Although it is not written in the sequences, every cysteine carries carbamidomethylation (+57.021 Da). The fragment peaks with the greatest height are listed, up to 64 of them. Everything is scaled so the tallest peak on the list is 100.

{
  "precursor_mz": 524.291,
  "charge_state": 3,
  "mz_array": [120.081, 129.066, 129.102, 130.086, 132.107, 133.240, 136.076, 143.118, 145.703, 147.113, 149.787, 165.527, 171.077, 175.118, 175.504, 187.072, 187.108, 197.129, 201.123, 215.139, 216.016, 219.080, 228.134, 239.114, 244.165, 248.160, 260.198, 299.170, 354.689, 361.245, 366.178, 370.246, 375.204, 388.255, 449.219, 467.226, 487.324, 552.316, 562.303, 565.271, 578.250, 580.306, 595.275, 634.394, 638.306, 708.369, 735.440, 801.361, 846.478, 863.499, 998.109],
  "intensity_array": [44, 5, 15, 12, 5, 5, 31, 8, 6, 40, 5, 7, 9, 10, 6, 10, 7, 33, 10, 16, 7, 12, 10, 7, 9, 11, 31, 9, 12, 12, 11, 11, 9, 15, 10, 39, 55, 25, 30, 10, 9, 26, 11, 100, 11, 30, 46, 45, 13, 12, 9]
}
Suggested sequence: LDHTLQQTFVQIK (confidence 0.99)
Elemental formula: C71H115N19O21 | Share of listed intensity explained: 72% | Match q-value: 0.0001 | Protein match: hydroxymethylbilane synthase (LOC113505143, A0A7E5WRT1) | Position in protein: 283-295 | Organism: Trichoplusia ni | Neutral mass: 1569.851 Da | Order not shown by the fragments: L1-H3
Peak assignments: 634.39 y5; 487.32 y4; 735.44 y6; 120.08 imm F; 147.11 y1; 467.23 b4; 197.13 int. TL-H2O; 260.20 y2; 708.37 b6; 562.30 b5-H2O; 580.31 b5; 552.32 a5; 215.14 int. TL; 388.26 y3; 129.10 y1-H2O; 846.48 y7-NH3; 354.69 b6 2+; 863.50 y7; 130.09 y1-NH3; 366.18 b3; 370.25 y3-H2O; 201.12 a2; 228.13 int. VQ; 449.22 b4-H2O; 244.17 y4 2+; 375.20 int. FVQ; 239.11 int. HT

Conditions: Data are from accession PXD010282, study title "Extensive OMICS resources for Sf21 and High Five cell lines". Organisms in this study: Spodoptera frugiperda and Trichoplusia ni. Sample details: strain: High Five; material: cells; extract: tryptic peptides, high pH reversed-phase prefractionated; method: MaxQuant Andromeda peak list, HCD FTMS. Proteolysis: trypsin. Fragment peaks have been charge-reduced to 1+ wherever their charge could be determined.